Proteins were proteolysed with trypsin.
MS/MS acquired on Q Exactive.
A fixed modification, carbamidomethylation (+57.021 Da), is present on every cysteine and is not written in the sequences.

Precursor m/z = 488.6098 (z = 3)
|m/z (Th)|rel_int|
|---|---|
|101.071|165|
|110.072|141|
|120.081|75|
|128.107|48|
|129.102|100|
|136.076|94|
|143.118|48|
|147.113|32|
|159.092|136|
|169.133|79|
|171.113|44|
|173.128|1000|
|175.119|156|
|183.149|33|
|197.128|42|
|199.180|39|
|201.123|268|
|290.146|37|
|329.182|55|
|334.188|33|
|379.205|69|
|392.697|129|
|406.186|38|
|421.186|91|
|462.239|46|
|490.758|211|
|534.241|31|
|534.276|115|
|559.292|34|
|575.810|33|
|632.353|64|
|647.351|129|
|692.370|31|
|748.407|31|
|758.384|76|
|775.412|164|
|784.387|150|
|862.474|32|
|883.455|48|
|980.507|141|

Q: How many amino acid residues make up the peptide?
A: A total of 13 residues.

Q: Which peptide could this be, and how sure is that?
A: TVLGLPVHLQACR, probability 99%

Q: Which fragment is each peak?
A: 173.128 a2, 201.123 b2, 490.758 y8^2, 101.071 Q immonium, 175.119 y1, 784.387 y6, 110.072 H immonium, 980.507 y8, 392.697 y6^2, 169.133 int(PV-CO), 632.353 y11^2, 883.455 y7, 143.118 int(LG-CO), 171.113 int(LG), 197.128 int(PV), 406.186 y3, 334.188 int(PVH), 575.810 y10^2, 534.241 y4

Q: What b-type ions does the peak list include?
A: b2.

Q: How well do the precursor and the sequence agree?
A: The mass error is -0.2 ppm, as the calculated m/z is 488.6099.

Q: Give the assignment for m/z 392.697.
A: That peak, m/z 392.697, is y6^2: the last 6 residues (HLQACR), charge 2+.